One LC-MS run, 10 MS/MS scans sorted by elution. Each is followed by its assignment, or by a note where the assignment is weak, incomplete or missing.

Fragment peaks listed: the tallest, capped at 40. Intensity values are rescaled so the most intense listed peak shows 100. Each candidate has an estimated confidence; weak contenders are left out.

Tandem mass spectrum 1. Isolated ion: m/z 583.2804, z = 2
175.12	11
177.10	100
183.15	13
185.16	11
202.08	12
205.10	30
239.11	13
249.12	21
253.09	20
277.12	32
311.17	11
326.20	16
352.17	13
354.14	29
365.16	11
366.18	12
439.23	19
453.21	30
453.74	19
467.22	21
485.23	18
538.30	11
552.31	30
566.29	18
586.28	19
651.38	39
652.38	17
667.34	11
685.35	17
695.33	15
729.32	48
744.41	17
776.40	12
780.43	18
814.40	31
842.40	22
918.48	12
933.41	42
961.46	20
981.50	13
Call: GFFEVTHDIT - 99%
Theoretical neutral mass: 1164.5451 Da
Precursor error: +0.9 ppm
What each peak is:
- 177.10: a(2)
- 205.10: b(2)
- 352.17: b(3)
- 354.14: int. THD
- 366.18: int. HDI
- 453.21: int. VTHD
- 467.22: y(4)-H2O
- 485.23: y(4)
- 586.28: y(5)
- 667.34: y(6)-H2O
- 685.35: y(6)
- 814.40: y(7)
- 933.41: b(8)
- 961.46: y(8)

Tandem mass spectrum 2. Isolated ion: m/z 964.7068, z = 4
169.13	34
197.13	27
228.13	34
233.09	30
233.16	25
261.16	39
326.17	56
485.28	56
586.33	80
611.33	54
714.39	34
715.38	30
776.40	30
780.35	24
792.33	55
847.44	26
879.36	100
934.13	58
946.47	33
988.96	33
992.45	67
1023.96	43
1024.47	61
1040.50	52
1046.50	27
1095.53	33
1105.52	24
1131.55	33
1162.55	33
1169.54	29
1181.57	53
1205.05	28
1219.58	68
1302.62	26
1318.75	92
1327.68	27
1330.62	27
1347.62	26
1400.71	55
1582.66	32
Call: DYFDGKEPNKGVNPDEAVAYGAAVQGGILSGEGGDETK picked at isotope +1 - 90%
Theoretical neutral mass: 3853.7919 Da
What each peak is:
- 228.13: int. GGI
- 792.33: y(8)
- 879.36: y(9)
- 992.45: y(10)
- 1023.96: b(19)++
- 1024.47: b(19)++ M+1
- 1105.52: y(11)
- 1162.55: y(12)
- 1169.54: b(22)++
- 1205.05: b(23)++
- 1219.58: y(13)
- 1302.62: y(27)++
- 1330.62: y(14)-NH3
- 1347.62: y(14)

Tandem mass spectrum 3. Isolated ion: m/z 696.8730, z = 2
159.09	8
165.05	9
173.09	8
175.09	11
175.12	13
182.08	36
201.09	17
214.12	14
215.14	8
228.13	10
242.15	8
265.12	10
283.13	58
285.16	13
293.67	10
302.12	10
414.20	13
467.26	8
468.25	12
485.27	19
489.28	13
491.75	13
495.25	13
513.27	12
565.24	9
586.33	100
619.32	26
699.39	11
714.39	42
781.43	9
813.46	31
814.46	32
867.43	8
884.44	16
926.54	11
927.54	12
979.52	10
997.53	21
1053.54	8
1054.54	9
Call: EAVNVSLGNLLTY - 99%
Theoretical neutral mass: 1391.7296 Da
Precursor error: +1.3 ppm
What each peak is:
- 173.09: a(2)
- 182.08: y(1)
- 201.09: b(2)
- 265.12: y(2)-H2O
- 283.13: y(2)
- 285.16: int. AVN
- 414.20: b(4)
- 485.27: a(5)
- 495.25: b(5)-H2O
- 513.27: b(5)
- 867.43: b(9)-NH3
- 884.44: b(9)
- 979.52: b(10)-H2O
- 997.53: b(10)

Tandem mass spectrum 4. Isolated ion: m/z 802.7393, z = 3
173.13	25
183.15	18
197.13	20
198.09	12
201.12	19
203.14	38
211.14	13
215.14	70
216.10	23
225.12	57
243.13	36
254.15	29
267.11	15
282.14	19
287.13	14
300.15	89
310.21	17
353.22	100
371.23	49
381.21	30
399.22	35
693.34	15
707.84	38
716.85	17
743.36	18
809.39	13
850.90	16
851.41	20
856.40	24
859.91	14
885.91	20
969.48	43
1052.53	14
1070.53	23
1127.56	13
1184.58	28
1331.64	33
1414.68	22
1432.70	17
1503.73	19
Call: ELGVPIVMHDYLTGGFTANTSLA - 60%; or something else - 40%
What each peak is:
- 198.09: int. TGG-H2O
- 203.14: y(2)
- 215.14: a(2)
- 216.10: int. TGG
- 225.12: b(2)-H2O
- 243.13: b(2)
- 254.15: int. GVP
- 282.14: b(3)-H2O
- 287.13: int. TAN
- 300.15: b(3)
- 310.21: int. VPI
- 371.23: a(4)
- 381.21: b(4)-H2O
- 399.22: b(4)
- 693.34: int. PIVMHD

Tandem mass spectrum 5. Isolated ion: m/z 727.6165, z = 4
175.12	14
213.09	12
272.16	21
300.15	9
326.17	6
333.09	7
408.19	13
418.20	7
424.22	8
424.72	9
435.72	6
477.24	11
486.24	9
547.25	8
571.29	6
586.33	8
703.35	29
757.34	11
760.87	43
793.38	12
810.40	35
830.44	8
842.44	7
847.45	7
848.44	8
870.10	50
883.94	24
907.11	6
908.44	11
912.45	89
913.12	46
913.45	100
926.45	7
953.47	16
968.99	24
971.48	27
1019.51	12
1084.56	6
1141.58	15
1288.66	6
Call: [+57.0215]-LEGERDITLGFVDLLRDDFVEQDR - 70%; or LE[+57.0215]GERDITLGFVDLLRDDFVEQDR - 10%; or something else - 20%
What each peak is under the best match:
- 175.12: y(1)
- 272.16: a(2)
- 300.15: b(2)
- 418.20: y(3)
- 435.72: b(7)++
- 477.24: b(8)-H2O++
- 486.24: b(8)++
- 547.25: y(4)
- 571.29: b(10)++
- 703.35: y(11)++
- 757.34: b(6)
- 760.87: y(12)++
- 793.38: y(6)
- 810.40: y(13)++
- 870.10: y(22)+++
- 883.94: y(14)++
- 912.45: y(15)++
- 913.12: y(23)+++
- 913.45: y(23)+++ M+1
- 953.47: b(8)-H2O
- 968.99: y(16)++
- 971.48: b(8)
- 1019.51: y(17)++
- 1084.56: b(9)
- 1141.58: b(10)
- 1288.66: b(11)

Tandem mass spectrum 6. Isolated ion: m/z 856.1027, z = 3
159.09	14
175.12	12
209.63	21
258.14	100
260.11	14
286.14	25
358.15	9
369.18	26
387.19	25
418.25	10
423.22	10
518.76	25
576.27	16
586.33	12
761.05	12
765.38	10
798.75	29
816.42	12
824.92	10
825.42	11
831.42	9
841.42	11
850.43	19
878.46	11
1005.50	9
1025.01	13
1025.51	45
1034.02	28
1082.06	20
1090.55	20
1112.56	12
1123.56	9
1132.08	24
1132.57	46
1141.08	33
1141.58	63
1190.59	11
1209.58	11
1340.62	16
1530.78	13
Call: [+57.0215]-DITLGFVDLLRDDFVEQDRSR - 30%; or D[+57.0215]ITLGFVDLLRDDFVEQDRSR - 5%; or something else - 65%
What each peak is under the best match:
- 175.12: y(1)
- 209.63: y(3)++
- 258.14: a(2)
- 286.14: b(2)
- 369.18: b(3)-H2O
- 387.19: b(3)
- 418.25: y(3)
- 518.76: y(8)++
- 576.27: y(9)++
- 761.05: y(19)+++
- 798.75: y(20)+++
- 824.92: y(13)++
- 825.42: y(13)++ M+1
- 850.43: p-NH3+++
- 1005.50: y(16)++
- 1025.01: y(17)-H2O++
- 1034.02: y(17)++
- 1090.55: y(18)++
- 1132.08: y(19)-H2O++
- 1132.57: y(19)-NH3++
- 1141.08: y(19)++
- 1141.58: y(19)++ M+1
- 1530.78: b(13)

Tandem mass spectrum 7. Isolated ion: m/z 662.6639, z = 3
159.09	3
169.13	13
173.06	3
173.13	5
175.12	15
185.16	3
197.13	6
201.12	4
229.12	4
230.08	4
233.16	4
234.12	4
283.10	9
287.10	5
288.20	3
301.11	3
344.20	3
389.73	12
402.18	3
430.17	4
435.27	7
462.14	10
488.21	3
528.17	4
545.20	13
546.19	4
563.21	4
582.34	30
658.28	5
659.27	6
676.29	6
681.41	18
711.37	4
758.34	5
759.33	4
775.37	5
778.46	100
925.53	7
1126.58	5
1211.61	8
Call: EGNFDLVGNN[+0.9840]FPVFFIR - 50%; or EGNFDLVGN[+0.9840]NFPVFFIR - 50%
What each peak is under the best match:
- 169.13: int. PV-CO
- 175.12: y(1)
- 197.13: int. PV
- 201.12: int. DL-CO
- 229.12: int. DL
- 230.08: int. NN[+0.9840]
- 283.10: b(3)-H2O
- 287.10: int. GNN[+0.9840]
- 288.20: y(2)
- 301.11: b(3)
- 344.20: int. FPV
- 389.73: y(6)++
- 430.17: b(4)-H2O
- 435.27: y(3)
- 545.20: b(5)-H2O
- 563.21: b(5)
- 582.34: y(4)
- 658.28: b(6)-H2O
- 659.27: b(6)-NH3
- 676.29: b(6)
- 681.41: y(5)
- 758.34: b(7)-NH3
- 775.37: b(7)
- 778.46: y(6)
- 925.53: y(7)
- 1211.61: y(10)

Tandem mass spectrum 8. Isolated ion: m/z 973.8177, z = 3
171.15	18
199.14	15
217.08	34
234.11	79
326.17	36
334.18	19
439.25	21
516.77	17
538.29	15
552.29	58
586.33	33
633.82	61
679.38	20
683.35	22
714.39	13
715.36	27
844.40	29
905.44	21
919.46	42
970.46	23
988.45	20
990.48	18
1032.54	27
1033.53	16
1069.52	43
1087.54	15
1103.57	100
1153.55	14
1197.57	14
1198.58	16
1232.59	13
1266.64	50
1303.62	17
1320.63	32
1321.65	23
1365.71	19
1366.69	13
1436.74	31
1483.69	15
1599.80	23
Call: VVGEKDQYIAYVAYPLDLFEEGSVTN - 90%
Theoretical neutral mass: 2918.4226 Da
Precursor error: +3.0 ppm
What each peak is:
- 171.15: a(2)
- 199.14: b(2)
- 217.08: y(2)-NH3
- 234.11: y(2)
- 326.17: int. PLD
- 334.18: int. AYV
- 439.25: int. PLDL
- 516.77: b(9)++
- 552.29: b(10)++
- 633.82: b(11)++
- 683.35: b(12)++
- 715.36: int. PLDLFE
- 919.46: b(8)
- 1032.54: b(9)
- 1103.57: b(10)
- 1266.64: b(11)
- 1320.63: y(12)
- 1365.71: b(12)
- 1436.74: b(13)
- 1483.69: y(13)
- 1599.80: b(14)

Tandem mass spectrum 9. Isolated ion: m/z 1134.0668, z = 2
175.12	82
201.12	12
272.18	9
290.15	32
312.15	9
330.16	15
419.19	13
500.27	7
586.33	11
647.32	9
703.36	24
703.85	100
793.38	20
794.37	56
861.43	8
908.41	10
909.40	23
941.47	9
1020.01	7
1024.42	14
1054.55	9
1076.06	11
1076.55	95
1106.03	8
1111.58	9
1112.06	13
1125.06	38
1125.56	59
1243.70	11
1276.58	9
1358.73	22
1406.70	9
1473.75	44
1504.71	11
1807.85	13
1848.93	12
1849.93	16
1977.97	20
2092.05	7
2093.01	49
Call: DITLGFVDLLRDDFVEQ[+0.9840]DR - 99%
Theoretical neutral mass: 2266.1117 Da
Precursor error: +3.2 ppm
What each peak is:
- 175.12: y(1)
- 201.12: a(2)
- 290.15: y(2)
- 312.15: b(3)-H2O
- 330.16: b(3)
- 419.19: y(3)
- 500.27: b(5)
- 703.85: y(11)++
- 794.37: y(6)
- 861.43: b(8)
- 909.40: y(7)
- 1020.01: y(17)++
- 1024.42: y(8)
- 1076.55: y(18)++
- 1125.06: p-H2O++
- 1125.56: p-NH3++
- 1243.70: b(11)
- 1276.58: y(10)-NH3
- 1358.73: b(12)
- 1406.70: y(11)
- 1473.75: b(13)
- 1807.85: y(15)-NH3
- 1848.93: b(16)
- 1849.93: b(16) M+1
- 1977.97: b(17)
- 2093.01: b(18)

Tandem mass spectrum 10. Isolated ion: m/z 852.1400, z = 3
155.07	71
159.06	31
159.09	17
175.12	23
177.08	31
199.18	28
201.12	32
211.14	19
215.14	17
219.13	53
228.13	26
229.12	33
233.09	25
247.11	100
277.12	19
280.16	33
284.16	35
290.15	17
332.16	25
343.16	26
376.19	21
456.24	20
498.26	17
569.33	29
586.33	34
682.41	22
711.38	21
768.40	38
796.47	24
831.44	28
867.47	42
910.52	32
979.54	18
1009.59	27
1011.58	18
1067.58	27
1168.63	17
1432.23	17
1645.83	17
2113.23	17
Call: VQDLLLLDVTPLSLGLETAGGVMTV - 90%
Theoretical neutral mass: 2553.3975 Da
Precursor error: +0.2 ppm
What each peak is:
- 201.12: y(2)-H2O
- 219.13: y(2)
- 228.13: b(2)
- 332.16: y(3)-H2O
- 343.16: b(3)
- 456.24: b(4)
- 569.33: b(5)
- 682.41: b(6)
- 910.52: b(8)
- 1009.59: b(9)

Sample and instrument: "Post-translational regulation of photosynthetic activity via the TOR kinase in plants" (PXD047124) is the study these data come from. Source organism: Nicotiana benthamiana. Conditions of this sample: material: leaf; treatment: AZD-8055 (TOR inhibitor); dose: 10 µM. Proteins were subjected to digestion with trypsin. Setup: Q Exactive, HCD.